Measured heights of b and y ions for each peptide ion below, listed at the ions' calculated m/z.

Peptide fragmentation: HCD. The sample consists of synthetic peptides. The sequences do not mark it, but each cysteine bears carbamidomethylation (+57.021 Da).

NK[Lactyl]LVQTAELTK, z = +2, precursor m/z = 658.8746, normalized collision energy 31
[147.113, 81] (y1+)
[248.160, 12] (y2+)
[315.166, 100] (b2+)
[361.245, 32] (y3+)
[378.716, 1] (b6++)
[414.235, 5] (b7++)
[428.250, 32] (b3+)
[445.253, 1] (y8++)
[490.287, 5] (y4+)
[527.319, 10] (b4+)
[535.298, 2] (b9++)
[561.324, 8] (y5+)
[601.853, 1] (y10++)
[655.377, 2] (b5+)
[662.372, 14] (y6+)
[756.425, 8] (b6+)
[790.430, 29] (y7+)
[827.462, 2] (b7+)
[889.499, 53] (y8+)
[1002.583, 44] (y9+)
[1069.589, 1] (b9+)
[1170.636, 1] (b10+)

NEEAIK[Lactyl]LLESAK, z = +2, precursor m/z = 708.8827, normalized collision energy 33
[147.113, 97] (y1+)
[218.150, 34] (y2+)
[244.093, 12] (b2+)
[305.182, 91] (y3+)
[434.225, 100] (y4+)
[547.309, 35] (y5+)
[660.393, 32] (y6+)

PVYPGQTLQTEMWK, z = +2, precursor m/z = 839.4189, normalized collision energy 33
[147.113, 7] (y1+)
[197.128, 100] (b2+)
[333.192, 12] (y2+)
[360.192, 18] (b3+)
[457.245, 2] (b4+)
[464.233, 7] (y3+)
[514.266, 1] (b5+)
[593.275, 5] (y4+)
[642.325, 1] (b6+)
[659.827, 14] (y11++)
[694.323, 12] (y5+)
[741.358, 9] (y12++)
[743.372, 1] (b7+)
[822.381, 9] (y6+)
[935.466, 8] (y7+)
[984.515, 1] (b9+)
[1036.513, 13] (y8+)
[1085.563, 1] (b10+)
[1164.572, 3] (y9+)
[1214.605, 1] (b11+)
[1221.593, 14] (y10+)
[1318.646, 54] (y11+)
[1345.646, 1] (b12+)
[1481.709, 9] (y12+)
[1580.778, 1] (y13+)

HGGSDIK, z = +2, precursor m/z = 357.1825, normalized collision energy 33
[147.113, 100] (y1+)
[195.088, 4] (b2+)
[252.109, 3] (b3+)
[260.197, 27] (y2+)

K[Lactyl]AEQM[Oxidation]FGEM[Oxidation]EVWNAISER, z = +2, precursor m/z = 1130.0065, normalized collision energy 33
[175.119, 51] (y1+)
[272.160, 39] (b2+)
[304.162, 11] (y2+)
[391.194, 63] (y3+)
[401.203, 34] (b3+)
[504.278, 30] (y4+)
[529.262, 21] (b4+)
[575.315, 24] (y5+)
[689.358, 56] (y6+)
[875.437, 100] (y7+)
[974.505, 28] (y8+)
[1103.548, 18] (y9+)
[1250.583, 18] (y10+)
[1436.647, 40] (y12+)
[1583.716, 15] (y13+)

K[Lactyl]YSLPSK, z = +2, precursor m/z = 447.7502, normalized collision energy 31
[147.113, 38] (y1+)
[234.145, 19] (y2+)
[331.198, 100] (y3+)
[364.187, 18] (b2+)
[444.282, 10] (y4+)
[451.219, 22] (b3+)
[531.314, 62] (y5+)
[564.303, 8] (b4+)
[661.356, 1] (b5+)
[694.377, 38] (y6+)
[748.388, 8] (b6+)

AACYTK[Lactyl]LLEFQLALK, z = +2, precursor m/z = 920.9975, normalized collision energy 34
[143.081, 22] (b2+)
[147.113, 41] (y1+)
[260.197, 36] (y2+)
[331.234, 46] (y3+)
[444.318, 55] (y4+)
[572.377, 31] (y5+)
[637.890, 8] (y10++)
[719.445, 45] (y6+)
[848.488, 70] (y7+)
[961.572, 97] (y8+)
[1074.656, 100] (y9+)
[1274.772, 57] (y10+)
[1375.820, 60] (y11+)
[1538.883, 20] (y12+)

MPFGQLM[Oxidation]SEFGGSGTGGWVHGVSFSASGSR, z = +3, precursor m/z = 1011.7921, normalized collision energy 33
[175.119, 50] (y1+)
[262.151, 19] (y2+)
[319.172, 10] (y3+)
[376.169, 25] (b3+)
[546.265, 42] (y11++)
[564.274, 16] (y6+)
[717.350, 13] (y14++)
[798.374, 40] (y8+)
[897.442, 34] (y9+)
[954.464, 100] (y10+)
[998.967, 14] (y21++)
[1037.443, 14] (b9+)
[1091.523, 96] (y11+)
[1107.004, 30] (y23++)
[1190.591, 26] (y12+)

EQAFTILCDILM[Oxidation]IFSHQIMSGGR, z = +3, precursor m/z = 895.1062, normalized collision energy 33
[175.119, 5] (y1+)
[232.140, 2] (y2+)
[258.108, 89] (b2+)
[329.146, 100] (b3+)
[476.214, 10] (b4+)
[577.262, 8] (b5+)
[1198.078, 4] (b20++)

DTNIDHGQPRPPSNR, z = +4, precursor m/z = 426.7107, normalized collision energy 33
[175.119, 24] (y1+)
[217.082, 9] (b2+)
[285.653, 6] (y5++)
[363.704, 2] (y6++)
[376.194, 5] (y3+)
[382.536, 53] (y10+++)
[412.230, 56] (y7++)
[420.878, 38] (y11+++)
[458.573, 12] (y12+++)
[473.247, 6] (y4+)
[476.260, 16] (y8++)
[496.587, 9] (y13+++)
[504.770, 100] (y9++)
[570.299, 34] (y5+)
[573.300, 100] (y10++)
[630.813, 68] (y11++)
[687.355, 6] (y12++)